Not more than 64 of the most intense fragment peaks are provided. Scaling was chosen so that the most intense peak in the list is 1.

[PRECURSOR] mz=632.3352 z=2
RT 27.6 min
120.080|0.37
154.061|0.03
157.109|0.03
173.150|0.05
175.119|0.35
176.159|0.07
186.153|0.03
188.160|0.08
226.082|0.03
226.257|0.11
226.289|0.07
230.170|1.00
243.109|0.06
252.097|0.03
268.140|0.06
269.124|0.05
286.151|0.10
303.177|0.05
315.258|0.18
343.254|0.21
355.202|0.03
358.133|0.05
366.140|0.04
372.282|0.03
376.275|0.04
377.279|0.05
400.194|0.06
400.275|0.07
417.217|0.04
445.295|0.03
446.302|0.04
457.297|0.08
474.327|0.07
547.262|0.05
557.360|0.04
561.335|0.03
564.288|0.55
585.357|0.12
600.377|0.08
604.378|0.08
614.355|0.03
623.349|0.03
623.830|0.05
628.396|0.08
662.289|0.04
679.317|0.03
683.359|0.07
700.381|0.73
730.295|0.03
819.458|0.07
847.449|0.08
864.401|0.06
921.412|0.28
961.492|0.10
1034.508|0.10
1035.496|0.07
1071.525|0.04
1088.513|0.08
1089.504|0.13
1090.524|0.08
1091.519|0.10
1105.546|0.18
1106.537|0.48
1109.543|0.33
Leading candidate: [+229.1629]-LGGQDFNQR
Chance of being right: 99%
Mods: a TMT 6/10/11-plex tag on the N-terminus
Protein: Heat shock 70 kDa protein 13 (HSPA13, P48723)
Residues: 254-262
Taxon: Homo sapiens
Order not fixed by the main ion series: none
Matched peaks:
y1	175.119
y2	303.177
y3	417.217
y4	564.288
y5	679.317
y7	864.401
y8	921.412
b1	343.254
b2	400.275
b3	457.297
b4	585.357
b5	700.381
b6	847.449
b7	961.492
y1-H2O	157.109
y2-NH3	286.151
y3-NH3	400.194
y4-NH3	547.262
y5-NH3	662.289
b5-NH3	683.359
a1	315.258
a2	372.282
a4	557.360
a6	819.458
internal NQ	243.109
internal GGQD	358.133
imm(F)	120.080
intact tag	230.170

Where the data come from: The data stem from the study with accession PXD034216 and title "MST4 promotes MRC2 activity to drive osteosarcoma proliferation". In terms of species, the sample is from Homo sapiens. Conditions of this sample: strain: SaOS-2; material: osteosarcoma cells; tmt mix: MST4 overexpression and empty vector control, three replicates each. Proteins were digested with trypsin. Precursors were fragmented using HCD; instrument: Orbitrap Fusion.